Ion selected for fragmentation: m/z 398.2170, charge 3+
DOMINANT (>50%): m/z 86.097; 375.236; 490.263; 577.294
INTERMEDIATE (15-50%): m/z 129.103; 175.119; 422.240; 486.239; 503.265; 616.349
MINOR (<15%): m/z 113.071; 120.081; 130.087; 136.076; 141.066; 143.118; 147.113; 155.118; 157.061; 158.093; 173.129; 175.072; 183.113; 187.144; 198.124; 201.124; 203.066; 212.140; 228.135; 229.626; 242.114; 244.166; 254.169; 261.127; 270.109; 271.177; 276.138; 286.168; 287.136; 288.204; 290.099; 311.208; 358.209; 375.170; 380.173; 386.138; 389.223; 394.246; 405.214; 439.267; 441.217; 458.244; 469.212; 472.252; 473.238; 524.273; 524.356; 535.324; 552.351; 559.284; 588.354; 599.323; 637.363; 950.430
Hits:
* KM[Oxidation]LNISDSLR	almost certain, 99%
Error: +0.8 ppm; Intensity explained: 74%; Precursor neutral mass: 1191.629 Da; Stretches of unproven order: K1-M2
Fragment annotation:
y5: 577.294
y4: 490.263
y3: 375.236
immonium L/I: 86.097
b4-NH3: 486.239
y1: 175.119
b4: 503.265
b5: 616.349
b4-CH4SO: 439.267
y2: 288.204
y1-NH3: 158.093
internal IS-CO: 173.129
b3: 389.223
y5-H2O: 559.284
y4-H2O: 472.252
y2-NH3: 271.177
internal SD: 203.066
internal IS: 201.124
b5-CH4SO: 552.351
b2: 276.138
internal IS-H2O: 183.113
internal M[Oxidation]LN: 375.170
a5: 588.354
internal M[Oxidation]L: 261.127
b2-CH4SO: 212.140
internal SD-CO: 175.072
internal LN: 228.135
b5-NH3: 599.323
internal SDS: 290.099
y4-NH3: 473.238
y3-NH3: 358.209

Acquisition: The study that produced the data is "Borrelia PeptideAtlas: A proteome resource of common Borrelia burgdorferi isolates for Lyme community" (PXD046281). The biological source of the sample is Borreliella burgdorferi. Sample conditions: run type: fraction series; strain: B31-5A4; extract: total proteome, high pH reversed-phase fractionation; fraction: fraction 8.